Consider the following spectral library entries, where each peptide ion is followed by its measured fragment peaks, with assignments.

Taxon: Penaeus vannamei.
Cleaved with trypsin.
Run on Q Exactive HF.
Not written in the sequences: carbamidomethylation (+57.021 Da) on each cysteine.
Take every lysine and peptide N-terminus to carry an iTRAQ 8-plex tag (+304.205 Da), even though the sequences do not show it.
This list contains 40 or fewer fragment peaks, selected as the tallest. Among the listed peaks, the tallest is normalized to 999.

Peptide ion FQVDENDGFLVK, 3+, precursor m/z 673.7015
110.071[388];136.076[78];139.086[123];141.093[129];145.099[65];147.110[128];149.116[113];163.098[57];175.119[120];185.165[99]
201.182[120];203.183[218];205.190[187];219.193[103];221.194[257];223.201[184];230.076[55] (int. ND);245.077[74] (int. DE);253.080[67];305.207[194] (tag ion)
418.293[121];451.246[108];451.312[999] (y_1);452.261[233];465.242[180];533.323[94];550.380[762] (y_2);579.297[118];580.334[346] (b_2);630.399[69]
656.392[61];663.465[293] (y_3);679.401[258] (b_3);792.419[206];794.427[236] (b_4);923.475[121] (b_5);1152.534[67] (b_7);1209.563[361] (b_8);1356.624[116] (b_9);1357.645[76]
Est. probability: 0.99

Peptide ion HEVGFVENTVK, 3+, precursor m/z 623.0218
110.071[275] (immonium H);136.075[110];143.101[135];145.099[254];147.110[99];156.077[158];160.088[92];163.111[100];175.119[120];201.182[358]
203.184[120];219.192[432];221.194[108];221.638[152] (b_1(2+));253.079[112];272.162[96];286.160[437] (b_2(2+));305.209[220] (tag ion);320.119[101];326.133[92]
335.693[241] (b_3(2+));364.204[791] (b_4(2+));423.741[619];437.738[560] (b_5(2+));442.269[261] (b_1);444.256[152];451.315[999] (y_1);473.275[122];487.273[178] (b_6(2+));550.384[390] (y_2)
551.793[128] (b_7(2+));571.313[259] (b_2);651.435[143] (y_3);670.380[162] (b_3);727.402[219] (b_4);765.475[129] (y_4);846.473[115] (a_5);874.471[316] (b_5);894.514[96] (y_5);973.539[128] (b_6)
Est. probability: 0.99

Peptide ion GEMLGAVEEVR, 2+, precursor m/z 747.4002
141.093[89];143.100[105];145.099[165];163.111[118];175.119[544] (y_1);201.183[463];219.192[248];253.079[697];257.161[132] (y_2-17);259.092[86] (int. EE)
274.186[766] (y_2);305.205[158];362.230[221] (b_1);368.104[118];387.150[159];403.228[134] (y_3);418.290[379];463.277[91] (a_2);491.272[316] (b_2);622.314[219] (b_3)
677.333[258];735.393[132] (b_4);759.398[197] (y_7);778.383[148];792.419[105] (b_5);804.437[130];820.430[106];863.457[242] (b_6);872.473[184] (y_8);877.451[97]
962.528[129] (b_7);1003.527[241] (y_9);1091.571[102] (b_8);1132.562[103] (y_10);1189.586[999];1220.620[109] (b_9);1275.607[217];1333.682[142];1349.687[129];1351.682[297]
Est. probability: 0.99